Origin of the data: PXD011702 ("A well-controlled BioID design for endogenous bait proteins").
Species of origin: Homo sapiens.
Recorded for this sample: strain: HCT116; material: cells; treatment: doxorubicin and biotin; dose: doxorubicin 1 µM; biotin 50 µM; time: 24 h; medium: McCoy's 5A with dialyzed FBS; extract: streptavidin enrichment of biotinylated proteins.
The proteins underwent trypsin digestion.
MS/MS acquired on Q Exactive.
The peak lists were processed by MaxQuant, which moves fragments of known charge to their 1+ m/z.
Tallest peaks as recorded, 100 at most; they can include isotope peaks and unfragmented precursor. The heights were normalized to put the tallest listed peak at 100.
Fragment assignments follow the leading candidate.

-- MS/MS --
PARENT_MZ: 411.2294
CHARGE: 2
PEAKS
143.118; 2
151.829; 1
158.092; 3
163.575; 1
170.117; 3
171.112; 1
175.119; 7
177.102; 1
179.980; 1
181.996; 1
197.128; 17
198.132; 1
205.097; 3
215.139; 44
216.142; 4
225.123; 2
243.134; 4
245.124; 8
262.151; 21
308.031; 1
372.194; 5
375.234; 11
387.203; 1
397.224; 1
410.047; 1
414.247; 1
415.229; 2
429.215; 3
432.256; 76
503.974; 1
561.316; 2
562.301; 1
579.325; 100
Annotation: 175.119 [y1 +R] | 262.151 [y2 +S] | 375.234 [y3 +I] | 432.256 [y4 +G] | 579.325 [y5 +F] | 243.134 [b2 +EI] | 158.092 [y1-17] | 245.124 [y2-17] | 414.247 [y4-18] | 415.229 [y4-17] | 561.316 [y5-18] | 562.301 [y5-17] | 225.123 [b2-18] | 372.194 [b3-18] | 429.215 [b4-18] | 215.139 [a2] | 143.118 [internal-GI-28] | 171.112 [internal-GI] | 177.102 [internal-FG-28] | 205.097 [internal-FG] | 216.142 [a2 13C]
Possible peptides: {"EIFGISR": "99%"}
Error: -0.1 ppm
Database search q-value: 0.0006
Source protein: Bifunctional ligase/repressor BirA (birA, P06709)
Residues: 284-290
Residues the ladder does not order: E1-I2